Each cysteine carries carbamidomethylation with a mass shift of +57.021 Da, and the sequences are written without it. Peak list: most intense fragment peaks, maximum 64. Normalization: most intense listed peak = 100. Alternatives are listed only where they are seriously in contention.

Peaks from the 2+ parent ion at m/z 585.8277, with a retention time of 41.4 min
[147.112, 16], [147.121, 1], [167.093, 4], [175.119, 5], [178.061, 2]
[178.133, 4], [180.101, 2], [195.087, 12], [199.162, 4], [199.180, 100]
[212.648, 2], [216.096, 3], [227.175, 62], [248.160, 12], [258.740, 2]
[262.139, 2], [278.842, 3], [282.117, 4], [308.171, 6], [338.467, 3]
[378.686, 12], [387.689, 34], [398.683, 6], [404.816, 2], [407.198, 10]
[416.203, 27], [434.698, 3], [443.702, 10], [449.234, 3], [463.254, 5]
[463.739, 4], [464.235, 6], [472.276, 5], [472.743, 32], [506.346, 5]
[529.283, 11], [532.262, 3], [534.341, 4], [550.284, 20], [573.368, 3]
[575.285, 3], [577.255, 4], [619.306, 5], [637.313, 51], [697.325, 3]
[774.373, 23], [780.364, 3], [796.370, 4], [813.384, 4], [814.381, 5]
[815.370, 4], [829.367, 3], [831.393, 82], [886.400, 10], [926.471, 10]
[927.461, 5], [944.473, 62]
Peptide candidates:
* LIIGHSSTNTK	near certain, 99%
Modified residues: none; Elemental formula: C50H87N15O17; Precursor error: +0.4 ppm; Explained intensity: 86%; Bond coverage: 9 of 10; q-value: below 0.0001; Source protein: PLD phosphodiesterase domain-containing protein (Bd1257, Q6MNJ6); Organism: Bdellovibrio bacteriovorus; Order taken from the database: T8-N9
What each peak is: 147.112 = y1 | 167.093 = int. GH-CO | 195.087 = int. GH | 199.180 = a2 | 216.096 = int. TN | 227.175 = b2 | 248.160 = y2 | 282.117 = int. GHS | 308.171 = int. IGH | 378.686 = y7-H2O 2+ | 387.689 = y7 2+ | 407.198 = y8-H2O 2+ | 416.203 = y8 2+ | 463.254 = y4 | 463.739 = y9-H2O 2+ | 464.235 = y9-NH3 2+ | 472.743 = y9 2+ | 506.346 = a5 | 529.283 = y10 2+ | 534.341 = b5 | 550.284 = y5 | 619.306 = y6-H2O | 637.313 = y6 | 774.373 = y7 | 813.384 = y8-H2O | 814.381 = y8-NH3 | 831.393 = y8 | 926.471 = y9-H2O | 927.461 = y9-NH3 | 944.473 = y9

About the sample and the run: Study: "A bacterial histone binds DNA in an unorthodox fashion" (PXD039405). Conditions of this sample: organism: Bdellovibrio bacteriovorus; material: cells; extract: whole cell extract; method: Q Exactive, HCD, 120 min gradient. Cleavage enzyme: trypsin. Fragmentation = HCD.